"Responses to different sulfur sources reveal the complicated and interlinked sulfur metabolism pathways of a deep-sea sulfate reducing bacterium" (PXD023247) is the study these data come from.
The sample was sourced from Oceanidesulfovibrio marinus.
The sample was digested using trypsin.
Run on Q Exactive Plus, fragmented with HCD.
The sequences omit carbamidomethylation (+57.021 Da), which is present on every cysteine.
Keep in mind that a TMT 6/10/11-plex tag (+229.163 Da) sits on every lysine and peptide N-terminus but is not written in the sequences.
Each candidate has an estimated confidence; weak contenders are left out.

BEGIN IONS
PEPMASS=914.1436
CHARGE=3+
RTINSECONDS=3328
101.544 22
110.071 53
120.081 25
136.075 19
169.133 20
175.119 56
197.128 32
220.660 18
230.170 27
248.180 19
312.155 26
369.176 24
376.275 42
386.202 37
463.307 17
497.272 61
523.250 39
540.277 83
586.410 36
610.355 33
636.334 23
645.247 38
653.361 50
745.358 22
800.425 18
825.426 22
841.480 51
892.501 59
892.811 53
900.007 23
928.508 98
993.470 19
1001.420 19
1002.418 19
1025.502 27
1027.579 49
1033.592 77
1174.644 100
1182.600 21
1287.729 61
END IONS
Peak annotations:
376.275 → y1 +K
463.307 → y2 +S
1033.592 → y7
993.470 → b6
1182.600 → y18-18^2
892.811 → precursor-64^3
110.071 → imm(H)
120.081 → imm(F)
136.075 → imm(Y)
230.170 → tag ion
Best candidate: ENEDYLFM(ox)LLGHPLCTVSK
Estimated confidence: low, 60%
Could also be: nothing close
Neutral mass: 2739.409 Da